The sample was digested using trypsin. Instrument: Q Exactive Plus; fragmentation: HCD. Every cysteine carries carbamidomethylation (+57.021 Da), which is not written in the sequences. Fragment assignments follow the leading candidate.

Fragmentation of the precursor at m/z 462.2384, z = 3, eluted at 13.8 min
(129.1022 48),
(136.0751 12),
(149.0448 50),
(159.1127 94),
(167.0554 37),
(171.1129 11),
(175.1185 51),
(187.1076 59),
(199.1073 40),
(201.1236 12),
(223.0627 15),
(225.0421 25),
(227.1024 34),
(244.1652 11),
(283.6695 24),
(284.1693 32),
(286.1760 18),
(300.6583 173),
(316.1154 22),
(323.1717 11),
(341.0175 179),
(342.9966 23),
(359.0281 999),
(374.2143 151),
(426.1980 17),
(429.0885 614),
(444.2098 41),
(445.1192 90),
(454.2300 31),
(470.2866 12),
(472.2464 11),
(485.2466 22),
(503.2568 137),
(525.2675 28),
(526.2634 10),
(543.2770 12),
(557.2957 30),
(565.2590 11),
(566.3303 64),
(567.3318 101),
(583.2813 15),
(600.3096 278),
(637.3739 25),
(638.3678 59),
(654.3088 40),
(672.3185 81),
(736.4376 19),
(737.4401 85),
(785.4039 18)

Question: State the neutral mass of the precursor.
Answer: 1383.693 Da, found by subtracting 1.00728 from the m/z and multiplying the difference by 3.

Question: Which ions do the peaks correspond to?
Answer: 175.1185 y(1) +R, 374.2143 y(4) +GAA, 503.2568 y(5) +E, 600.3096 y(6) +P, 300.6583 y(6)^2+, 543.2770 b(5), 672.3185 b(6) +E, 785.4039 b(7) +I, 485.2466 y(5)-18, 583.2813 y(6)-17, 454.2300 b(4)-18, 525.2675 b(5)-18, 654.3088 b(6)-18, 201.1236 a(2), 316.1154 internal-DAE, 426.1980 internal-PEGAA, 444.2098 internal-KDAE

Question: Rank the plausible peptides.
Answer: EVKDAEIPEGAAR (confidence 99%)

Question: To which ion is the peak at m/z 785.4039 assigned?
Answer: What appears at m/z 785.4039 is b(7), namely the first 7 residues (EVKDAEI), charge 1+.